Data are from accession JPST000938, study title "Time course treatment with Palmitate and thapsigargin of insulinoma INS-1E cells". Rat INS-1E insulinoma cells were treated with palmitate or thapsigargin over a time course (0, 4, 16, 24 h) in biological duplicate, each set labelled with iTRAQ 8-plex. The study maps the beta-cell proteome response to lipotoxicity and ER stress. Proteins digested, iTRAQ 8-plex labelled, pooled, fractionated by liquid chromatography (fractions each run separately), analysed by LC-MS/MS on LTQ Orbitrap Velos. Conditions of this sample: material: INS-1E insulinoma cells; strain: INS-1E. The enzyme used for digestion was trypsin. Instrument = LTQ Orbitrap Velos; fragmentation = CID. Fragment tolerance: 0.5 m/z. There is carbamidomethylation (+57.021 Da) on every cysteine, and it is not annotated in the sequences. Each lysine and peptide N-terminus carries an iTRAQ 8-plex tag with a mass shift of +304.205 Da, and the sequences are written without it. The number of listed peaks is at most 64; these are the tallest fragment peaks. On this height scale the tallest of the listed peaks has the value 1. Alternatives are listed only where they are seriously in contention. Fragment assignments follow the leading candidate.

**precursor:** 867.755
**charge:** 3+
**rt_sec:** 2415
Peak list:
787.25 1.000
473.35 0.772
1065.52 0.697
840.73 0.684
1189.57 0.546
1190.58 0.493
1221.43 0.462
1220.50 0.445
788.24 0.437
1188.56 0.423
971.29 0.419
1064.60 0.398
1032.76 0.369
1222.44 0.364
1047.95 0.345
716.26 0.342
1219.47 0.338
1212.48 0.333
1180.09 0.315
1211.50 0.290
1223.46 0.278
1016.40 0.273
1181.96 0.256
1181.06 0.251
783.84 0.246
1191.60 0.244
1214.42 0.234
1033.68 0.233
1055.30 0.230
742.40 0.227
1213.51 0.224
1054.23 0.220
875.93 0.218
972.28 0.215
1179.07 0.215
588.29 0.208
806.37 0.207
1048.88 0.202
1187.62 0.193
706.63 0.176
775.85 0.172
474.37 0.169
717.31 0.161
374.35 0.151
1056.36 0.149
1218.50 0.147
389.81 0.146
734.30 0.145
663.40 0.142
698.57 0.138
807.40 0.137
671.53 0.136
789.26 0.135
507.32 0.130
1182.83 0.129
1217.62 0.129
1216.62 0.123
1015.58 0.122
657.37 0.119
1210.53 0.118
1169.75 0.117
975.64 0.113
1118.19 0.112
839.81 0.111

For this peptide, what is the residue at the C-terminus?
R, arginine.

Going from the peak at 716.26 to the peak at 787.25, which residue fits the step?
The gap is 70.99, which matches alanine (A), residue mass 71.04.

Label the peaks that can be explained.
y4 at 473.35 | y5 at 588.29 | y6 at 716.26 | y7 at 787.25 | y9 at 971.29 | b9^2 at 663.40 | b20^2 at 1214.42 | b11^2 or a4 at 734.30 | y4 isotope at 474.37 | y6 isotope at 717.31 | y7 isotope at 788.24 | y9 isotope at 972.28

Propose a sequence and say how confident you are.
ADRDESSPYAAM(diox)LAAQDVAQR - 0.90

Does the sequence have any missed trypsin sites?
1, after R3.

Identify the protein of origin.
Small ribosomal subunit protein uS11 (Rps14, P13471, Rattus norvegicus), residues 64 to 84.

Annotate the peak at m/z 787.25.
The signal at m/z 787.25 corresponds to y7, namely the last 7 residues (AQDVAQR), charge 1+.